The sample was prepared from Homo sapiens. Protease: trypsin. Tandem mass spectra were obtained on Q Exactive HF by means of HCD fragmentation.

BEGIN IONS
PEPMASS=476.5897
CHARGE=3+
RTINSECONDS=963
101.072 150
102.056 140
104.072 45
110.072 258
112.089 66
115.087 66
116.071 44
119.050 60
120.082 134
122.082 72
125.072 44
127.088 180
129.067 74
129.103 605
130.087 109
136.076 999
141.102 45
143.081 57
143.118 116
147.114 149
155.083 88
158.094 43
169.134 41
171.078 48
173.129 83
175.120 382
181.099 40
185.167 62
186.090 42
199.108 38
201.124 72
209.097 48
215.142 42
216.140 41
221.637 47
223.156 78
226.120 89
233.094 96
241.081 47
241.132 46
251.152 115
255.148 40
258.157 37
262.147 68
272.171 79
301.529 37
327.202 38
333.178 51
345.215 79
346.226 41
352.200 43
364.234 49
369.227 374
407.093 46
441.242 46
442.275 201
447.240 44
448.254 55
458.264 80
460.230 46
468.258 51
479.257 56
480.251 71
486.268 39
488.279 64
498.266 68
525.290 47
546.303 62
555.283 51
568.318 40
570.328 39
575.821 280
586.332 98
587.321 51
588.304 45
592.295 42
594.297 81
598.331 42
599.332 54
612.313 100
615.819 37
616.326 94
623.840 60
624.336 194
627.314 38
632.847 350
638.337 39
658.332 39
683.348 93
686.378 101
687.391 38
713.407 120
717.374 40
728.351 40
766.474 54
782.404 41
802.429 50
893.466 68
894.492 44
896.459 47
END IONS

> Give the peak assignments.
175.120 y1 +R | 272.171 y2 +P | 369.227 y3 +P | 498.266 y4 +E | 683.348 y6 +GQ | 893.466 y8 +PL | 447.240 y8(2+) | 525.290 y9(2+) +R | 575.821 y10(2+) +T | 632.847 y11(2+) +N | 802.429 b7 | 627.314 b11(2+) | 158.094 y1-NH3 | 255.148 y2-NH3 | 352.200 y3-NH3 | 480.251 y4-H2O | 333.178 y6-H2O(2+) | 623.840 y11-H2O(2+) | 624.336 y11-NH3(2+) | 101.072 Imm-Q | 102.056 Imm-E | 136.076 Imm-Y

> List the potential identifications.
YNTRPLGQEPPR (prob. 0.99)

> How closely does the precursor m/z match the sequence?
With a calculated m/z of 476.5845, the error comes to +10.9 ppm.

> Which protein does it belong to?
Latent-transforming growth factor beta-binding protein 4 (LTBP4, Q8N2S1), residues 474 to 485.

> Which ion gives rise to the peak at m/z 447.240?
m/z 447.240 is identified as y8(2+), representing the last 8 residues (PLGQEPPR), charge 2+.

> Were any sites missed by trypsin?
It has none.